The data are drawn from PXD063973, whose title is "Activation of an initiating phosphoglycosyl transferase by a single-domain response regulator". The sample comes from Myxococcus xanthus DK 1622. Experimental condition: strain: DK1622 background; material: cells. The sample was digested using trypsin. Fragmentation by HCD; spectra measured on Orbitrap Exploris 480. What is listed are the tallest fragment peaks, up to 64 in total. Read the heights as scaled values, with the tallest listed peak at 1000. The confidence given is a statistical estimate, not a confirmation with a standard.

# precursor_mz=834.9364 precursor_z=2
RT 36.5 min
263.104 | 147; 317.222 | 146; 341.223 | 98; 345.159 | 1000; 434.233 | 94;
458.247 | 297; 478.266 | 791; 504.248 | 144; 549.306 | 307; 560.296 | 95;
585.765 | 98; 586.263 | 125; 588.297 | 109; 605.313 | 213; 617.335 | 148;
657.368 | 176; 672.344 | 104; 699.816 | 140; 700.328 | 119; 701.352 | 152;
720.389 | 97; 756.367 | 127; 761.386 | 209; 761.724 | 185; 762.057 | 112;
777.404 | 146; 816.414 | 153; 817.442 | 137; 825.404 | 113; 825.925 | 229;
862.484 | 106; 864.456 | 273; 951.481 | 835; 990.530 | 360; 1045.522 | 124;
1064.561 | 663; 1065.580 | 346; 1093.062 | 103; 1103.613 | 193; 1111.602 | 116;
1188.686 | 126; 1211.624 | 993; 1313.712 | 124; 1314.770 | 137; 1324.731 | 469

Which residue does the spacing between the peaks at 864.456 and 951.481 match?
The difference is 87.025, which corresponds to serine (S), residue mass 87.032.

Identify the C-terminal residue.
K (lysine).

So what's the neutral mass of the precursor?
1667.858 Da. Working: subtract the proton mass 1.00728 from the m/z, then multiply by 2.

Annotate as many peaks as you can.
478.27: y(4), 549.31: y(5) +A, 777.40: y(7) +EV, 864.46: y(8) +S, 951.48: y(9) +S, 1064.56: y(10) +I, 1211.62: y(11) +F, 1324.73: y(12) +L, 345.16: b(3) +MNV, 458.25: b(4) +L, 605.31: b(5) +F, 825.93: prec-18^2

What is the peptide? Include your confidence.
* MNVLFISSEVAPFSK	0.99

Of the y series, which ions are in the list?
y4, y5, y7, y8, y9, y10, y11 and y12.

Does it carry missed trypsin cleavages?
It has none.

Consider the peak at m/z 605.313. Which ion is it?
The peak at m/z 605.313 is the ion b(5), which here means the first 5 residues (MNVLF), charge 1+.

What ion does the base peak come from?
Peak m/z 345.159 -> b(3): the first 3 residues (MNV), charge 1+.